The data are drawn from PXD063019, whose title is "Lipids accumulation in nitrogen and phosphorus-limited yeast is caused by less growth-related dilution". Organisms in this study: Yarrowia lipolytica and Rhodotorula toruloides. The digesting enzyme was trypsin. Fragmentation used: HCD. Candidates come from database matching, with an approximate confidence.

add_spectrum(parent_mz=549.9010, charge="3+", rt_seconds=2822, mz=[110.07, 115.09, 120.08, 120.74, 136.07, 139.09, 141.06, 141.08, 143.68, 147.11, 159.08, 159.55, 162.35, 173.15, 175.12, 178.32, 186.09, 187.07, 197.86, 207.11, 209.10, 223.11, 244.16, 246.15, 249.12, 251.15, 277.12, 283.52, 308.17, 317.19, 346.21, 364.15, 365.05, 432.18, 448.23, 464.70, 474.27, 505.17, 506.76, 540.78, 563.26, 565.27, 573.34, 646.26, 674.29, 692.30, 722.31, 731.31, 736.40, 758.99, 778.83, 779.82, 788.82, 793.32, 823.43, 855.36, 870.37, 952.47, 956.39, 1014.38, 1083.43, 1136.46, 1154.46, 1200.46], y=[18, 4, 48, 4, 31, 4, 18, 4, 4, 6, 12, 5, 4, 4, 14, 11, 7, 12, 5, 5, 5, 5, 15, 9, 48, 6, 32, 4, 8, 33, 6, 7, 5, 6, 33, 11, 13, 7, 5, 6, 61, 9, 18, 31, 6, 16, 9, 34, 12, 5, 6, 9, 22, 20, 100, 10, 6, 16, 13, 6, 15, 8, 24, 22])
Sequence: ADAVHAC(nem)YQ(deam)DMAAR [very high]
Mods: N-ethylmaleimide on C7 and deamidation on Q9; Monoisotopic mass: 1646.6817 Da; Precursor error: -0.3 ppm; Measured neutral mass: 1646.681 Da
Fragment assignments: 563.26 is y5, 731.31 is y12 2+, 317.19 is y3, 448.23 is y4, 646.26 is y10 2+, 136.07 is immonium Y, 1154.46 is y9, 788.82 is y13 2+, 1200.46 is b10, 793.32 is b7, 110.07 is immonium H, 692.30 is y6, 1083.43 is y8, 175.12 is y1, 956.39 is b8, 187.07 is b2, 159.08 is a2, 855.36 is y7, 565.27 is b6, 246.15 is y2, 722.31 is y12-H2O 2+, 779.82 is y13-H2O 2+, 308.17 is int(AVH), 1136.46 is y9-H2O, 674.29 is y6-H2O, 209.10 is int(HA)